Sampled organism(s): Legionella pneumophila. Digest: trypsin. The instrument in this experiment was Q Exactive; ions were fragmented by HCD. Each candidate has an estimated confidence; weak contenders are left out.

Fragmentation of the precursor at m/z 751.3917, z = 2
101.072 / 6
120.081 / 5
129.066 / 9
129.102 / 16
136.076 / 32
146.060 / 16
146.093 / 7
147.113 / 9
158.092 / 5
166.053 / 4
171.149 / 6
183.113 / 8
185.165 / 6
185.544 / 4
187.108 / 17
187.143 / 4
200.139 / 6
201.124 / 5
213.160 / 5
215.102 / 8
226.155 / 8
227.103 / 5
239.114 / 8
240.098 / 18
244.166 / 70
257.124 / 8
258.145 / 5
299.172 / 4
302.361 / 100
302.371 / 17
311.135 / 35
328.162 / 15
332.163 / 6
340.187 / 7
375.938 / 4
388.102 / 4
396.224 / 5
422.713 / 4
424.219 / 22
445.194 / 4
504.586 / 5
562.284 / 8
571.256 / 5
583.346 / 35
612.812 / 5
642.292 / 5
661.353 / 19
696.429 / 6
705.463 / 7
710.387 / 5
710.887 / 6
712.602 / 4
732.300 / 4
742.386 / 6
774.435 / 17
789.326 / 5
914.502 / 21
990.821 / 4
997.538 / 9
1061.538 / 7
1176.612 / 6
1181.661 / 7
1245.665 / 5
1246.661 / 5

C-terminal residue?
Lysine, i.e. K.

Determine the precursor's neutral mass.
By the relation M = (m/z − 1.00728) × 2, M is 1500.769 Da.

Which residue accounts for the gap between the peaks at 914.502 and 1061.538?
The gap comes to 147.036. The residue that fits is methionine (M) with oxidation, residue mass 147.035.

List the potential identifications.
QQALM(+15.99)AM(+15.99)LPELPK (0.99)

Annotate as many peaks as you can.
244.166,y2+
583.346,y5+
311.135,b3-NH3+
424.219,b4-NH3+
914.502,y8+
240.098,b2-NH3+
129.102,y1-H2O+
328.162,b3+
997.538,y9-CH4SO+
147.113,y1+
226.155,y2-H2O+
257.124,b2+
239.114,b2-H2O+
340.187,int. LPE
1181.661,y11-CH4SO+
1061.538,y9+
332.163,int. ALM(+15.99)
101.072,a1+
696.429,y6+
742.386,parent-H2O++
789.326,b7-NH3+
1245.665,y11+
1246.661,y11+ M+1
642.292,b6-NH3+
571.256,b5-NH3+

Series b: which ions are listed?
b2 and b3.

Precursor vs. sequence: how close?
The error is +0.5 ppm, given a calculated m/z of 751.3913.